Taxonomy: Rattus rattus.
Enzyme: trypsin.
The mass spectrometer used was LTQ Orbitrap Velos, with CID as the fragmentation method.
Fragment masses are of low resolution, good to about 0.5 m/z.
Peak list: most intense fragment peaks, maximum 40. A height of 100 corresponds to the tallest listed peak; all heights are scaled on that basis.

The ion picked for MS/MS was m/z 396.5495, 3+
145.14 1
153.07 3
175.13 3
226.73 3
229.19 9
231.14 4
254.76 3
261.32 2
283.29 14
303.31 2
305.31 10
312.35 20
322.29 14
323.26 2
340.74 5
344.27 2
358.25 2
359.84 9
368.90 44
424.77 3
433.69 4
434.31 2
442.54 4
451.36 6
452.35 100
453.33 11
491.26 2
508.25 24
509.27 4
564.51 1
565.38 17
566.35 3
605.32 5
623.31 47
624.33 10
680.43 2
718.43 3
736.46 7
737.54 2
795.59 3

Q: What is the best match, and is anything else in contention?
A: (itraq8)-FLDDAFR, 99%

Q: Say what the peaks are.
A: 175.13 (y1), 254.76 (y4^2+), 283.29 (b2^2+), 303.31 (y5-18^2+), 312.35 (y5^2+), 322.29 (y2), 359.84 (y6-18^2+), 368.90 (y6^2+), 424.77 (b5-18^2+), 433.69 (b5^2+), 452.35 (b1), 453.33 (b1 isotope), 491.26 (y4-17), 508.25 (y4), 509.27 (y4 isotope), 565.38 (b2), 566.35 (b2 isotope), 605.32 (y5-18), 623.31 (y5), 624.33 (y5 isotope), 680.43 (b3), 718.43 (y6-18), 736.46 (y6), 737.54 (y6 isotope), 795.59 (b4)